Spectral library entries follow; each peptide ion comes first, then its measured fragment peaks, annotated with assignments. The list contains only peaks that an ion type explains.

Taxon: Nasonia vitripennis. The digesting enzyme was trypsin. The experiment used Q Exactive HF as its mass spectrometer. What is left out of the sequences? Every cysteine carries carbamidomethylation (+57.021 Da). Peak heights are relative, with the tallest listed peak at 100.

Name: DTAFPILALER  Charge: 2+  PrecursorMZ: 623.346
86.097	100	imm(L/I)
102.055	11	imm(E)
120.081	85	imm(F)
175.119	38	y1
183.149	28	internal PI-CO
189.087	7	a2
199.071	25	b2-H2O
211.144	16	internal PI
217.081	12	b2
217.135	17	internal FP-CO
245.129	13	internal FP
270.108	58	b3-H2O
288.118	23	b3
406.254	12	y7^2
488.285	7	y4
601.367	11	y5
811.502	81	y7
958.569	8	y8
Estimated confidence: 99%

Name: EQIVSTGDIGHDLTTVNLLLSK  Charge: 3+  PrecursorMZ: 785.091
185.165	13	internal IV-CO
201.123	16	internal TV
213.159	9	internal IV
229.117	13	internal DI
230.113	22	a2
234.145	32	y2
240.098	78	b2-H2O
241.078	12	b2-NH3
258.108	81	b2
347.228	27	y3
353.181	79	b3-H2O
361.134	9	internal STGD
371.192	22	b3
452.246	9	b4-H2O
460.314	16	y4
677.389	10	y12^2
687.440	16	y6
705.903	12	y13^2
762.443	19	y14^2
848.471	18	y16^2
887.548	9	y8
898.990	23	y17^2
899.491	30	y17^2+i
942.507	100	y18^2
988.616	17	y9
992.041	62	y19^2
1048.578	30	y20^2
1101.691	15	y10
1216.715	22	y11
1353.782	9	y12
1410.792	20	y13
Estimated confidence: 99%